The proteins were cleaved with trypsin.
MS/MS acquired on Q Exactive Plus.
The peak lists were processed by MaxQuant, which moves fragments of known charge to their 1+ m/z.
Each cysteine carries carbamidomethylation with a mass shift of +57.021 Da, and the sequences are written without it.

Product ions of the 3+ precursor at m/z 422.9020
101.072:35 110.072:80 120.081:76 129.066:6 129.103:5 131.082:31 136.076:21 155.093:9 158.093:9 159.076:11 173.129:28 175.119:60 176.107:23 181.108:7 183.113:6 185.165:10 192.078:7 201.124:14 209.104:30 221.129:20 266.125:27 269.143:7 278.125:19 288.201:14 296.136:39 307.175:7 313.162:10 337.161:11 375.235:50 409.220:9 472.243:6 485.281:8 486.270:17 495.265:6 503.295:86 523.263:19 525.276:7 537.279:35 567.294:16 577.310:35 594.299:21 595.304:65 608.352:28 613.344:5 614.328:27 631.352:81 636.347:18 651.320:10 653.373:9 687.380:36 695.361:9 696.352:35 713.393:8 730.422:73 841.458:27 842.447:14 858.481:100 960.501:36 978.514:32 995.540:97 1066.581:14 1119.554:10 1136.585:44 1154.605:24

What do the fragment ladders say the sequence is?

In neutral form, the 3+ precursor at m/z 422.9020 has a mass of 1265.684 Da.

The y ions, taken from the C-terminus, build up from water plus a proton (19.018):
y1 175.119: +156.101 = R
y2 288.201: +113.082 = L/I
y3 375.235: +87.034 = S
y4 503.295: +128.060 = Q
y5 631.352: +128.057 = Q
y6 730.422: +99.070 = V
y7 858.481: +128.059 = Q
y8 995.540: +137.059 = H
y9 1066.581: +71.041 = A
Subtract the last y ion from the whole peptide (MH+): 200.11 = a gap (could be L/I + S, or T + V, in either order)

The b series is read from the N-terminus and starts from a proton (1.007):
b2 201.124: +200.117 = a gap (could be L/I + S, or T + V, in either order)
b4 409.220: +208.096 = a gap (could be A + H, in either order)
b5 537.279: +128.059 = Q
b6 636.347: +99.068 = V

Result: <gap 200.117>AHQVQQSLR, incomplete where a mass is shown. L is written for L/I.

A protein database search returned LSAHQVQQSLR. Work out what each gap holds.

The gap of 200.117 is LS, calculated 200.116.
Calculated mass 1265.684 Da; observed 1265.684 Da.

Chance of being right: 99%
Matched peaks:
858.481	y_7
995.540	y_8
503.295	y_4
631.352	y_5
110.072	Imm-H
730.422	y_6
175.119	y_1
375.235	y_3
1136.585	y_10-NH3
296.136	internal-SAH
537.279	b_5
101.072	Imm-Q
577.310	y_10++
978.514	y_8-NH3
131.082	internal-SA-CO
209.104	internal-AH
608.352	a_6
173.129	a_2
266.125	internal-HQ
841.458	y_7-NH3
614.328	y_5-NH3
278.125	internal-SAH-H2O
636.347	b_6
486.270	y_4-NH3
201.124	b_2
1066.581	y_9
288.201	y_2
337.161	internal-AHQ
159.076	internal-SA
158.093	y_1-NH3
409.220	b_4
713.393	y_6-NH3
485.281	y_4-H2O
525.276	y_9-NH3++
307.175	y_5-H2O++
269.143	b_5++
181.108	internal-AH-CO
183.113	b_2-H2O
613.344	y_5-H2O